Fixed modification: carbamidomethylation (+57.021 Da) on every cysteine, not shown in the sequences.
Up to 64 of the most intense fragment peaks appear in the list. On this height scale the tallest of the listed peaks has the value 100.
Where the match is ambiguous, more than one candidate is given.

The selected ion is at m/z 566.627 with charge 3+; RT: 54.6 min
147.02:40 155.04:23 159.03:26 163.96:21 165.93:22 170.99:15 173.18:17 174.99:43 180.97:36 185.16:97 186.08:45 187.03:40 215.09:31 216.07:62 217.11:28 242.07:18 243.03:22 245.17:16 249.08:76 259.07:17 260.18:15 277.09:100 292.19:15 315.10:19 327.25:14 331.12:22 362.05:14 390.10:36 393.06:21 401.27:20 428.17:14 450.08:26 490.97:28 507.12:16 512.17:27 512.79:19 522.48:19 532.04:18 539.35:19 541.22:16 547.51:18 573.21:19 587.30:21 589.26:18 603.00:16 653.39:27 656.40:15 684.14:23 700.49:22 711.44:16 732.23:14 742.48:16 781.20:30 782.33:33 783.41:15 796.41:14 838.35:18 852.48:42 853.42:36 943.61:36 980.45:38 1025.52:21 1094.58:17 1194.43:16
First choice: SQFEILKAQMFAER - 99%
PTMs: none
Monoisotopic mass: 1696.8607 Da
Share of listed intensity explained: 20%
Bonds covered: 8 of 13
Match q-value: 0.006
Source protein: Probable ATP-dependent RNA helicase DDX27 (DDX27, Q96GQ7)
Taxon: Homo sapiens
Stretches of unproven order: S1-Q2, F3-I5, F11-E13
Fragment ions: 174.99 y1+, 216.07 b2+, 327.25 y5++, 490.97 y8++, 547.51 y9++, 587.30 b5-H2O+, 589.26 b10++, 653.39 y5+ or b11-H2O++, 781.20 y6+, 852.48 y7+, 980.45 y8+

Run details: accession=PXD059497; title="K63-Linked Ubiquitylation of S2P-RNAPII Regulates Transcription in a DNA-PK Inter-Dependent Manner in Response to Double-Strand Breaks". Sample species: Homo sapiens. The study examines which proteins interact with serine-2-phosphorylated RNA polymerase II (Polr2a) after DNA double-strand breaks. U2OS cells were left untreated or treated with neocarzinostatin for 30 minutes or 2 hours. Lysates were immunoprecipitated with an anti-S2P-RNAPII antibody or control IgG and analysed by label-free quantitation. The sample: strain: U2OS; material: cell lysate immunoprecipitate; treatment: untreated control; antibody: control IgG; extract: immunoprecipitation, on-bead digestion. The protease here was trypsin. Spectra from Orbitrap Fusion Lumos, fragmentation method HCD. Fragment m/z values are accurate only to about 0.5.